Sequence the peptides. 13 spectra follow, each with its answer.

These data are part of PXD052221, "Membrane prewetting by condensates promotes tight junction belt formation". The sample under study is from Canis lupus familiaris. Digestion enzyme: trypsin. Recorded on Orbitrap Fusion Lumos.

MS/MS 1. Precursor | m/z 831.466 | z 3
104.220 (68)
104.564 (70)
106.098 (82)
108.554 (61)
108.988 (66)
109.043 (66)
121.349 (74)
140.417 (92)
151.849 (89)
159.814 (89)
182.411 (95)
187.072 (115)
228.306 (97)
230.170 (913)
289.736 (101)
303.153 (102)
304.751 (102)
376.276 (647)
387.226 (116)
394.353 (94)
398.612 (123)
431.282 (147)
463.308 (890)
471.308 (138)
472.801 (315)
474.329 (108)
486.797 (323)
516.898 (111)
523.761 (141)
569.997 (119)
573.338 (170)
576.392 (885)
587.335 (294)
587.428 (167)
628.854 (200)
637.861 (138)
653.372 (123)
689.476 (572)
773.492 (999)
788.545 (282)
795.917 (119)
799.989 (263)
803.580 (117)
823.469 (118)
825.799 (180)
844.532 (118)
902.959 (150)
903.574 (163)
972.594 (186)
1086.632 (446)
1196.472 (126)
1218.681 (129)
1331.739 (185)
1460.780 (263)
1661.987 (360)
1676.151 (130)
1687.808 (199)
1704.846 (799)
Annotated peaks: y1 +K[+229.1629] 376.276, y2 +S 463.308, y3 +L 576.392, y4 +L 689.476, y5 +V 788.545, y6 +D 903.574, y9 +GEE 1218.681, b1 +[+229.1629]-K[+229.1629] 587.428, b3 +AD 773.492, b4 +A 844.532, b5 +Q 972.594, b5++ 486.797, b6 +N 1086.632, b7++ +S 587.335, b8++ +T 637.861, b9 +G 1331.739, b10 +E 1460.780, b12 +ED 1704.846, b8-H2O++ 628.854, b12-NH3 1687.808, precursor-NH3+++ 825.799, int(AD) 187.072, intact tag 230.170
First choice: [+229.1629]-K[+229.1629]ADAQNSTGEEDVLLSK[+229.1629]
Estimated probability: 99%

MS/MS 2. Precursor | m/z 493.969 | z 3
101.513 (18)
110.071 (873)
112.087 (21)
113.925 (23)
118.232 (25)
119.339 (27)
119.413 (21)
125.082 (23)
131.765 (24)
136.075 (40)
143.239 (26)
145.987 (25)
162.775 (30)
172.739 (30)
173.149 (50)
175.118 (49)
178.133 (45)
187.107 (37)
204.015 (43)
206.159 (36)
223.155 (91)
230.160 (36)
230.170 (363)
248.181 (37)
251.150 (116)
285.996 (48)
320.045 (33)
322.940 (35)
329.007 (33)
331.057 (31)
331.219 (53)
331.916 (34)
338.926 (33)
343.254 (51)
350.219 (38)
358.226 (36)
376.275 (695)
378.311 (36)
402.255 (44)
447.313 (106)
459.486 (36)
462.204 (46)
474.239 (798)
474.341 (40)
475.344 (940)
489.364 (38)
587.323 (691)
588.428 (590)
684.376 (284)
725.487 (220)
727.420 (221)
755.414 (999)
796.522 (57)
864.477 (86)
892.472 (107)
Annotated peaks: y1 +K[+229.1629] 376.275, y2 +V 475.344, y3 +L 588.428, y4 +H 725.487, y5 +A 796.522, b2 +[+229.1629]-ED 474.239, b3 +I 587.323, b4 +P 684.376, b5 +A 755.414, b6 +H 892.472, a1 331.219, a5 727.420, a6 864.477, int(HL-CO) 223.155, int(HL) 251.150, int(HLV) 350.219, immonium H 110.071, intact tag 230.170
First choice: [+229.1629]-EDIPAHLVK[+229.1629]
Estimated probability: 99%

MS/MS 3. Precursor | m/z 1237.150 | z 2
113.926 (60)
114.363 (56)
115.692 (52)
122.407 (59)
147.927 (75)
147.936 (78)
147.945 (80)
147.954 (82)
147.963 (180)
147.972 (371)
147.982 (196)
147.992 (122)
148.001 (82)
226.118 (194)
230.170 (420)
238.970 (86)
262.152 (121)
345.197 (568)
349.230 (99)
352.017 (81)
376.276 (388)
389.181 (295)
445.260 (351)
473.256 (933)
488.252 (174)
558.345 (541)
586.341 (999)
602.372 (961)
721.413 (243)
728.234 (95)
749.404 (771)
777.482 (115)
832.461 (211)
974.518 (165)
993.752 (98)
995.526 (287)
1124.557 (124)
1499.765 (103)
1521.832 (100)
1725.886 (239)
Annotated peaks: y1 +K[+229.1629] 376.276, y3 +PE 602.372, y5 +TE 832.461, y6 +Y 995.526, b1 +[+229.1629]-D 345.197, b2 +Q 473.256, b3 +I 586.341, b4 +Y 749.404, b6 +PQ 974.518, a2 445.260, a3 558.345, a4 721.413, int(PQ) 226.118, int(YPQ) 389.181, int(PQYV) 488.252, intact tag 230.170
First choice: [+229.1629]-DQIYPQYVIEYTEPEK[+229.1629]
Estimated probability: 99%

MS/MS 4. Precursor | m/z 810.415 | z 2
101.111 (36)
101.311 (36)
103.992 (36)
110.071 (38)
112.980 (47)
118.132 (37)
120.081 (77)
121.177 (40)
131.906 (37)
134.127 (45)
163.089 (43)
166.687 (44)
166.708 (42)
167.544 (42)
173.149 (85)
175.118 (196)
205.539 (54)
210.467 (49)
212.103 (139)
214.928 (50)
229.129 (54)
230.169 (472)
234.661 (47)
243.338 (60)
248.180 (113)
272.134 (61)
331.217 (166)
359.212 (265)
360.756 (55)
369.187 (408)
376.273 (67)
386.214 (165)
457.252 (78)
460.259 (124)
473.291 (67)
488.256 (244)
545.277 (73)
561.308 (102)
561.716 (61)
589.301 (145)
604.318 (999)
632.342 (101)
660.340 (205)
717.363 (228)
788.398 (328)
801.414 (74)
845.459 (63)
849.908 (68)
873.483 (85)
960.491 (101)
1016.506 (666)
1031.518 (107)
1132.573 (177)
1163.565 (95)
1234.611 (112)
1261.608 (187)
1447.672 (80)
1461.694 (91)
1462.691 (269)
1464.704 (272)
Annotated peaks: y1 +R 175.118, y3 +PN 386.214, y4 +A 457.252, y5 +F 604.318, y9 960.491, y10 +A 1031.518, y11 +T 1132.573, y12 +E 1261.608, b1 +[+229.1629]-E 359.212, b2 +E 488.256, b3 +T 589.301, b4 +A 660.340, b5 +G 717.363, b6 +A 788.398, b8 +LD 1016.506, b9 +F 1163.565, b10 +A 1234.611, y2-NH3 272.134, y3-NH3 369.187, a1 331.217, a2 460.259, a3 561.308, a4 632.342, precursor-H2O++ 801.414, int(PN) 212.103, immonium F 120.081, intact tag 230.169
First choice: [+229.1629]-EETAGALDFAPNR
Estimated probability: 99%

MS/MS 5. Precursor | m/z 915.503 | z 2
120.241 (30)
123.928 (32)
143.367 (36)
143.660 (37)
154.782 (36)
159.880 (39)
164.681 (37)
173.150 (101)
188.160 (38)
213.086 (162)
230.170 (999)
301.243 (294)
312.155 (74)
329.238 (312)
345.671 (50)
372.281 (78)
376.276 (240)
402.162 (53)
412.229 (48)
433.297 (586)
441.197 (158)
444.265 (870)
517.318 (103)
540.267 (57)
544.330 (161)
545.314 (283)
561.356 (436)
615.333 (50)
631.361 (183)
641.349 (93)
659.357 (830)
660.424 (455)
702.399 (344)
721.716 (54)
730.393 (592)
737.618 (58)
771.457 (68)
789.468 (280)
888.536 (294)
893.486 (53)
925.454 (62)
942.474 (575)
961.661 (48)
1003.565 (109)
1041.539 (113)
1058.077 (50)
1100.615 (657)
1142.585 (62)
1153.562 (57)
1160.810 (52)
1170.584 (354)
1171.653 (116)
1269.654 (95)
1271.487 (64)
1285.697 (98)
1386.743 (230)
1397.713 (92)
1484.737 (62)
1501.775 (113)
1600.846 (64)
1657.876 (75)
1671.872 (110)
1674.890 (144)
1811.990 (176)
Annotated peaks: y1 +K[+229.1629] 376.276, y2 +G 433.297, y3 +Q 561.356, y4 +V 660.424, y5 +E 789.468, y6 +V 888.536, y7 +D 1003.565, y8 +P 1100.615, y9 +A 1171.653, y10 +N 1285.697, y11 +T 1386.743, y12 +D 1501.775, b1 +[+229.1629]-V 329.238, b2 +D 444.265, b3 +T 545.314, b4 +N 659.357, b5 +A 730.393, b7 +PD 942.474, b8 +V 1041.539, b9 +E 1170.584, b10 +V 1269.654, b11 +Q 1397.713, y3-NH3 544.330, y5-H2O 771.457, y12-NH3 1484.737, b4-H2O 641.349, b7-NH3 925.454, b9-NH3 1153.562, a1 301.243, a3 517.318, a4 631.361, a5 702.399, a9 1142.585, int(PD) 213.086, int(PDV) 312.155, int(DTNA) 402.162, int(PDVE) 441.197, int(PDVEV) 540.267, intact tag 230.170
First choice: [+229.1629]-VDTNAPDVEVQGK[+229.1629]
Estimated probability: 99%

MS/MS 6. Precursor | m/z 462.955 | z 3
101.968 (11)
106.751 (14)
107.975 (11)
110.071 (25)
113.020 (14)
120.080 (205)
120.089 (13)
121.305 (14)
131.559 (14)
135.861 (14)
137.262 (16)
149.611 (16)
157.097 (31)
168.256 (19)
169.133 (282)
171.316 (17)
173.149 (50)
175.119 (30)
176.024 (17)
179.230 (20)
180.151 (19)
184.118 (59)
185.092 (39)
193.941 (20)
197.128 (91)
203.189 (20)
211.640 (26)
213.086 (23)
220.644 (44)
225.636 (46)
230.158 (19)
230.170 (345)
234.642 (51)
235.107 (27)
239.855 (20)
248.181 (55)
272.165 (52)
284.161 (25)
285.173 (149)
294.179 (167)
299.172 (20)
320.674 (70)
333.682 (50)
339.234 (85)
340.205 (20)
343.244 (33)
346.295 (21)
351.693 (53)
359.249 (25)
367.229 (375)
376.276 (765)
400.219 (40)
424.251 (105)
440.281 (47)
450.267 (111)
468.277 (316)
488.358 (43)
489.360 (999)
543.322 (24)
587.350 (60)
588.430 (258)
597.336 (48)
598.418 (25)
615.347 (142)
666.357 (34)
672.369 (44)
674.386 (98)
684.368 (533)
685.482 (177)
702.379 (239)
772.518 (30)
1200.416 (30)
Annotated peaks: y1 +K[+229.1629] 376.276, y2 +I 489.360, y3 +V 588.430, y4 +P 685.482, y4++ 343.244, y5 +S 772.518, b1 +[+229.1629]-H 367.229, b1++ 184.118, b2 +T 468.277, b2++ 234.642, b3 +F 615.347, b4 +S 702.379, b4++ 351.693, b5++ +P 400.219, y1-NH3 359.249, b2-H2O 450.267, b2-H2O++ 225.636, b3-H2O 597.336, b3-H2O++ 299.172, b4-H2O 684.368, a1 339.234, a2 440.281, a3 587.350, a4 674.386, int(SP-CO) 157.097, int(PV-CO) 169.133, int(SP) 185.092, int(PV) 197.128, int(FS) 235.107, int(SPV) 284.161, immonium H 110.071, immonium F 120.080, intact tag 230.170
First choice: [+229.1629]-HTFSPVIK[+229.1629]
Estimated probability: 99%

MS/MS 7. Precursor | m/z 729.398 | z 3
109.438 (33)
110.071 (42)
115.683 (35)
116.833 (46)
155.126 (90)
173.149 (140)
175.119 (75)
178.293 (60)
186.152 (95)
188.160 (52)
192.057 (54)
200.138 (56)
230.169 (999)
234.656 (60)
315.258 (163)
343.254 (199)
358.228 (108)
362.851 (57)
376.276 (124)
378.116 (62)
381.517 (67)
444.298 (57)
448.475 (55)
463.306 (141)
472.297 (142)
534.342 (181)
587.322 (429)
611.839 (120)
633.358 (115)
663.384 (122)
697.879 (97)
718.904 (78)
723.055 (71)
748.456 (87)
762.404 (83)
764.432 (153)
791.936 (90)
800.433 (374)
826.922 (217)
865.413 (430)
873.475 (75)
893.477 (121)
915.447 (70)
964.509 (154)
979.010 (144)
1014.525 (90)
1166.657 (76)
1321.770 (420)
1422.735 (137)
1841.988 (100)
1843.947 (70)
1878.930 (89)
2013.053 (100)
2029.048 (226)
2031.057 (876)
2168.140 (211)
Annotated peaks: y1 +K[+229.1629] 376.276, y2 +S 463.306, y3 +A 534.342, y4 +E 663.384, y5 +T 764.432, y6 +E 893.477, y7 +A 964.509, y8 +K[+229.1629] 1321.770, y9++ +D 718.904, y10++ +Y 800.433, y12 +ED 1843.947, b1 +[+229.1629]-L 343.254, b2 +E 472.297, b3 +D 587.322, b5 +YD 865.413, b6++ +K[+229.1629] 611.839, b8 +AE 1422.735, b9++ +T 762.404, b10++ +E 826.922, a1 315.258, a2 444.298, intact tag 230.169
First choice: [+229.1629]-LEDYDK[+229.1629]AETEASK[+229.1629]
Estimated probability: 99%

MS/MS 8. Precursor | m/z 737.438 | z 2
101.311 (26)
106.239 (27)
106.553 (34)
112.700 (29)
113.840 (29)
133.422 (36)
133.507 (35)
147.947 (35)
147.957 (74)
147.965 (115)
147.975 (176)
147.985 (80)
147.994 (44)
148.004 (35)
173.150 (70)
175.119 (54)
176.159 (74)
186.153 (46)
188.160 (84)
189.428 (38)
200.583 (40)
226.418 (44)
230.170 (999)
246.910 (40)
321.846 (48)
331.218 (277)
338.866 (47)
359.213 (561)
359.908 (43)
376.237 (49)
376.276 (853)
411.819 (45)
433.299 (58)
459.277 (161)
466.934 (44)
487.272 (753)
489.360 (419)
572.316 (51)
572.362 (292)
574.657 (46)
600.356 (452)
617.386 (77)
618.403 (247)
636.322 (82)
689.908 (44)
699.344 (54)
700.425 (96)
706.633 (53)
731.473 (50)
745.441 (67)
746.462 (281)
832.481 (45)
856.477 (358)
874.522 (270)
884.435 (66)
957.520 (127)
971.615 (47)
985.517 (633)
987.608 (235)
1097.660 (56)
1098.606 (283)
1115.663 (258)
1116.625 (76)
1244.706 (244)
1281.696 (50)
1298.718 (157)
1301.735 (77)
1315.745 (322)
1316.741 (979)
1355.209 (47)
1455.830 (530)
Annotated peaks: y1 +K[+229.1629] 376.276, y2 +I 489.360, y3 +E 618.403, y4 +Q 746.462, y5 +Q 874.522, y6 +L 987.608, y7 +Q 1115.663, b1 +[+229.1629]-E 359.213, b2 +Q 487.272, b3 +L 600.356, b5 +QQ 856.477, b6 +E 985.517, b7 +I 1098.606, y7-H2O 1097.660, a1 331.218, a2 459.277, a3 572.362, a6 957.520, intact tag 230.170
First choice: [+229.1629]-EQLQQEIK[+229.1629]
Estimated probability: 99%

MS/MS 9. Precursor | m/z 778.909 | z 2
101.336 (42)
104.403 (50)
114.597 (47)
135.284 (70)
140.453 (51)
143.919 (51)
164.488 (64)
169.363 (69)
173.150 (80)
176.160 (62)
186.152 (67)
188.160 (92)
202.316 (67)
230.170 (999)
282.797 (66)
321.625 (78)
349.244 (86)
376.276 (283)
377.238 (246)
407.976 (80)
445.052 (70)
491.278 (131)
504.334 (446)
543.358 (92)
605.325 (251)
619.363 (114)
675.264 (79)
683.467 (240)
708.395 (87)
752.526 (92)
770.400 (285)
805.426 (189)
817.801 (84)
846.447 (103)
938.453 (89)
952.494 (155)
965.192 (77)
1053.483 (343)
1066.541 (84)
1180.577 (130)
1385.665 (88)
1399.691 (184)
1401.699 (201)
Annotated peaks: y1 +K[+229.1629] 376.276, y2 +Q 504.334, y3 +D 619.363, y5 +GE 805.426, y6 +F 952.494, y7 +N 1066.541, y8 +N 1180.577, b1 +[+229.1629]-F 377.238, b2 +N 491.278, b3 +N 605.325, b6 +FGE 938.453, b7 +D 1053.483, a1 349.244, precursor-NH3++ 770.400, intact tag 230.170
First choice: [+229.1629]-FNNFGEDQK[+229.1629]
Estimated probability: 99%

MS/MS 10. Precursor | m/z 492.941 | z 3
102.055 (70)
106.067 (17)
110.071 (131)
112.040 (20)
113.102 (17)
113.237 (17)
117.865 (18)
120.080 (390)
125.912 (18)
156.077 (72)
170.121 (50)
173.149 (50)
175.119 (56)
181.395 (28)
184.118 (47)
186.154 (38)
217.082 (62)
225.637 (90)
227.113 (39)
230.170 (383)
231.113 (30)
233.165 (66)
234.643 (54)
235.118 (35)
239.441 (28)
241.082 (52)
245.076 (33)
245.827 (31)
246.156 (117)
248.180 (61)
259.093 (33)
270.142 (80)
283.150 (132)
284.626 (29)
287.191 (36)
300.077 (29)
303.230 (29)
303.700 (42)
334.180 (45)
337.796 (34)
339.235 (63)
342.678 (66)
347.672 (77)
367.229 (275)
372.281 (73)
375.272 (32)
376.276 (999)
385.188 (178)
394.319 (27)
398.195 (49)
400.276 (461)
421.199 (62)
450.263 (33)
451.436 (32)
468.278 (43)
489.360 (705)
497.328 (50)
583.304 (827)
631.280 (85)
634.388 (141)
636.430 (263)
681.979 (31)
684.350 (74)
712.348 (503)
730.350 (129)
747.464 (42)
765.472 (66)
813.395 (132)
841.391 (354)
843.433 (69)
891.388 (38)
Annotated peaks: y1 +K[+229.1629] 376.276, y2 +L 489.360, y3 +F 636.430, y4 +E 765.472, b1 +[+229.1629]-H 367.229, b1++ 184.118, b2 +T 468.278, b2++ 234.643, b3 +D 583.304, b4 +E 712.348, b5 +E 841.391, b5++ 421.199, y4-H2O 747.464, b2-H2O 450.263, b2-H2O++ 225.637, b3-H2O++ 283.150, b4-H2O++ 347.672, a1 339.235, a4 684.350, a5 813.395, int(TD) 217.082, int(EE-H2O) 241.082, int(DE) 245.076, int(EE) 259.093, immonium E 102.055, immonium H 110.071, immonium F 120.080, intact tag 230.170
First choice: [+229.1629]-HTDEEFLK[+229.1629]
Estimated probability: 99%

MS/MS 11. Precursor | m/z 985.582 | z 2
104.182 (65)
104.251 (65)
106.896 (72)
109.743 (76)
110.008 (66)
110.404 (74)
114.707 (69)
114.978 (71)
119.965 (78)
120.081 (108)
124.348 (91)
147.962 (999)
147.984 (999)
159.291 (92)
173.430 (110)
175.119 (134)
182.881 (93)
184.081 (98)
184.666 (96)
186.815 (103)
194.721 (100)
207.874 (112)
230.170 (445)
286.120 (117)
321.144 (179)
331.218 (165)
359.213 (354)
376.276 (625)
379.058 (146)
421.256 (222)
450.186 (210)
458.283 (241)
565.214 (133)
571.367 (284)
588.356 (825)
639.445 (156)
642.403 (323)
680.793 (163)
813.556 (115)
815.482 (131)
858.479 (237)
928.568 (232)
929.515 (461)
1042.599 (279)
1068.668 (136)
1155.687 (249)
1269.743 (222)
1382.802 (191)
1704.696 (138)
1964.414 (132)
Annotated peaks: y1 +K[+229.1629] 376.276, y3 +PD 588.356, y5 +NI 815.482, y6 +L 928.568, b1 +[+229.1629]-E 359.213, b2 +V 458.283, b3 +L 571.367, b4 +A 642.403, b6 +SE 858.479, b7 +A 929.515, b8 +I 1042.599, b9 +L 1155.687, b11 +NI 1382.802, a1 331.218, intact tag 230.170
First choice: [+229.1629]-EVLASEAILNIPDK[+229.1629]
Estimated probability: 99%

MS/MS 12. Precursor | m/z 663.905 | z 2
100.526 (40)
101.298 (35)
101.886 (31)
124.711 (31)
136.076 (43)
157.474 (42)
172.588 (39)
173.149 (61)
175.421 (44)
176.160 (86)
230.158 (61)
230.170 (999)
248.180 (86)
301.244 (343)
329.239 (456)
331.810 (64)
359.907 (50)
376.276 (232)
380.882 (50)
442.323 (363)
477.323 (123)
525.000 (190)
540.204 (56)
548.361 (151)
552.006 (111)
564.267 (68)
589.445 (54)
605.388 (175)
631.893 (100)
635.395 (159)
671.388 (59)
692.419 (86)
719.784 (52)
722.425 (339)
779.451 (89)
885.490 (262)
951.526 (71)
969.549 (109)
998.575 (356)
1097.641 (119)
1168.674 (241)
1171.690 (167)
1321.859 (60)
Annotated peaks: y1 +K[+229.1629] 376.276, y2 +T 477.323, y3 +A 548.361, y4 +S 635.395, y5 +S 722.425, y6 +Y 885.490, y7 +L 998.575, b1 +[+229.1629]-V 329.239, b2 +L 442.323, b3 +Y 605.388, b4 +S 692.419, b5 +S 779.451, a1 301.244, immonium Y 136.076, intact tag 230.170
First choice: [+229.1629]-VLYSSATK[+229.1629]
Estimated probability: 99%

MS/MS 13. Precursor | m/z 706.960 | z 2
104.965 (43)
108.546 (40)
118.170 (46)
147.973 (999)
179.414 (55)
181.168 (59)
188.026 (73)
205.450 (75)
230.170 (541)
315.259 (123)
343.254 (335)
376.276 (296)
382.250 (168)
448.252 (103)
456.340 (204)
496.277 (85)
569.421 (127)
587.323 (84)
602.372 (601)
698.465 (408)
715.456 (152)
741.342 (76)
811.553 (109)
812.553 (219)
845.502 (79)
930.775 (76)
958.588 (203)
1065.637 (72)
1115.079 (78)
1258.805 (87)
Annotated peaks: y1 +K[+229.1629] 376.276, y3 +PE 602.372, y4 +I 715.456, b1 +[+229.1629]-L 343.254, b2 +L 456.340, b3 +L 569.421, b4 +E 698.465, b5 +I 811.553, a1 315.259, intact tag 230.170
First choice: [+229.1629]-LLLEIPEK[+229.1629]
Estimated probability: 99%